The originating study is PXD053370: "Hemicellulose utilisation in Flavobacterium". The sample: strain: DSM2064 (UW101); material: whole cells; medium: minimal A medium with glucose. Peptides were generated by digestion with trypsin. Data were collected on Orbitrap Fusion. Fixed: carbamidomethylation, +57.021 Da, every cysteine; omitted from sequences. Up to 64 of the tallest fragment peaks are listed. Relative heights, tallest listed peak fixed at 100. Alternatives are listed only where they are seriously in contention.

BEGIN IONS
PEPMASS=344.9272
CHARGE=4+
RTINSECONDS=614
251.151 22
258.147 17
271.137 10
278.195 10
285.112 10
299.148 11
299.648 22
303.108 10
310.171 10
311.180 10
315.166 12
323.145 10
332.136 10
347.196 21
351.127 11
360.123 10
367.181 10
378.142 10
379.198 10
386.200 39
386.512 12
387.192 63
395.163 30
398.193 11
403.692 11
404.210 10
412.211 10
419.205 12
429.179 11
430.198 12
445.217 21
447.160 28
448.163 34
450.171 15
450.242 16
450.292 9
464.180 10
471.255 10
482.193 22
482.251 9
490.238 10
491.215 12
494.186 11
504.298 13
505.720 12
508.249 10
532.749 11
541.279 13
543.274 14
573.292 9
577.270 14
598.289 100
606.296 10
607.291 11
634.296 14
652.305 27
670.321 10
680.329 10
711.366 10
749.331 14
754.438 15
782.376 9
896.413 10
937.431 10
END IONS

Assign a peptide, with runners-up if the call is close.
AIHQESIGHQEK
Reliability: 99%

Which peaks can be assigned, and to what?
y5	598.29
y3-H2O	386.20
int(HQE)	395.16
y5++	299.65
int(HQES)	482.19
b4	450.24
y10+++	398.19
y4++	271.14
int(GHQ)	323.15
int(IHQE)	508.25
y6	711.37
y3	404.21

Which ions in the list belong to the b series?
b4.

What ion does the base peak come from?
The identity of the m/z 598.289 peak is y5: the last 5 residues (GHQEK), charge 1+.